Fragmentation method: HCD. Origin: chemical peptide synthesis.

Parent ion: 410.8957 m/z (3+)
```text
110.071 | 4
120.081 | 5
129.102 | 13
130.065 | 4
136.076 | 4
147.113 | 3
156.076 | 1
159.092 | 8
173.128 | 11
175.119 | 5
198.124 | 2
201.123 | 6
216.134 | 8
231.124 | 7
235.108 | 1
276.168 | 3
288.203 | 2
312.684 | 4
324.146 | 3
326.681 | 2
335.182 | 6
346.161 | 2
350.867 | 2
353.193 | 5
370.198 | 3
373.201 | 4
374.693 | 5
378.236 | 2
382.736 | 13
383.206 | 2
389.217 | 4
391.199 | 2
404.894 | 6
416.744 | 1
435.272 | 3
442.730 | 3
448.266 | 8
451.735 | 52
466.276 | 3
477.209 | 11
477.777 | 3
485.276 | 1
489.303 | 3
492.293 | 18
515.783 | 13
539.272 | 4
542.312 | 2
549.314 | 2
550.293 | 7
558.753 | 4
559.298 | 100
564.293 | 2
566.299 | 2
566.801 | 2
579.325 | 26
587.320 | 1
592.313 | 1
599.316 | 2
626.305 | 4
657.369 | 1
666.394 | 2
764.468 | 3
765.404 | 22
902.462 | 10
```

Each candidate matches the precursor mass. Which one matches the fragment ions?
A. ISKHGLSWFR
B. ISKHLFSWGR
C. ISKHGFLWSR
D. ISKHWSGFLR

ISKHWSGFLR, choice D.

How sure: 99%
Peak assignments:
| m/z | ion |
|---|---|
| 110.071 | Imm-H |
| 120.081 | Imm-F |
| 159.092 | Imm-W |
| 173.128 | a2 |
| 175.119 | y1 |
| 198.124 | int(SK-H2O) |
| 201.123 | b2 |
| 216.134 | int(SK) |
| 288.203 | y2 |
| 324.146 | int(HW) |
| 326.681 | b5++ |
| 335.182 | int(SKH-H2O) |
| 353.193 | int(SKH) |
| 370.198 | b6++ |
| 373.201 | y9+++ |
| 374.693 | y6-NH3++ |
| 383.206 | y6++ |
| 404.894 | prec-H2O+++ |
| 435.272 | y3 |
| 442.730 | y7-H2O++ |
| 448.266 | b4-H2O |
| 451.735 | y7++ |
| 466.276 | b4 |
| 492.293 | y4 |
| 515.783 | y8++ |
| 539.272 | int(SKHW) |
| 550.293 | y9-H2O++ |
| 559.298 | y9++ |
| 579.325 | y5 |
| 765.404 | y6 |
| 902.462 | y7 |